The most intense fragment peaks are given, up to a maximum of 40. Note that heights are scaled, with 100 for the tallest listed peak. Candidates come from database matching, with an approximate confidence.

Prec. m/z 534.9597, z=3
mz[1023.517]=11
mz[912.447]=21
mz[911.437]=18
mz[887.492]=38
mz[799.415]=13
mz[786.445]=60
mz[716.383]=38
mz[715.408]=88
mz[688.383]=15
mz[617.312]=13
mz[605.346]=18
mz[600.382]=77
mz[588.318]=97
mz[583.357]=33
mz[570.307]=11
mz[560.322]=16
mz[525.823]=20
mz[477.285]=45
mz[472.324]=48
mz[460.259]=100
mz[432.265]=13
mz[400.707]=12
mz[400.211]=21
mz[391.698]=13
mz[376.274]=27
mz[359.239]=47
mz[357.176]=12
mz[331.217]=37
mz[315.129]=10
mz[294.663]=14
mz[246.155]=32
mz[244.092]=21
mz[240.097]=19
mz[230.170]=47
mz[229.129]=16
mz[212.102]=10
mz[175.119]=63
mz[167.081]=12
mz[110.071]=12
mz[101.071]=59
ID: (tmt)-TEQQTADQLLAR
Estimated probability: 99%
Modified residues: a TMT 6/10/11-plex tag on the N-terminus; Elemental formula: C64[13C]4H116N19[15N]O24; Precursor error: -0.2 ppm; Matched intensity: 78%; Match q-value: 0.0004; Protein match: Laminin subunit gamma 1 (LAMC1, A0A8V0YHZ7); Protein's organism: Gallus gallus; Order not fixed by the main ion series: none
Interpreted peaks: 101.071 -> immonium Q, 175.119 -> y1, 229.129 -> y2-NH3, 230.170 -> cleaved tag, 244.092 -> int DQ, 246.155 -> y2, 315.129 -> int ADQ, 331.217 -> b1, 357.176 -> int DQL, 359.239 -> y3, 432.265 -> a2, 460.259 -> b2, 472.324 -> y4, 560.322 -> a3, 570.307 -> b3-H2O, 583.357 -> y5-NH3, 588.318 -> b3, 600.382 -> y5, 688.383 -> a4, 715.408 -> y6, 716.383 -> b4, 786.445 -> y7, 799.415 -> b5-H2O, 887.492 -> y8

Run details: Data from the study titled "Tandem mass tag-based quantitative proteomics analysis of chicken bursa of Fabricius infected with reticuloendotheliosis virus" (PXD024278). Material from Gallus gallus was analysed. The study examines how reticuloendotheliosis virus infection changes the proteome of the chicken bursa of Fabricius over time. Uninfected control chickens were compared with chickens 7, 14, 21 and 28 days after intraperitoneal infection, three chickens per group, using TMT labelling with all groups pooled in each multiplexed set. The sample: strain: specific-pathogen-free chicken; material: bursa of Fabricius; fraction: 5. The digesting enzyme was trypsin. Instrument: Q Exactive Plus, HCD.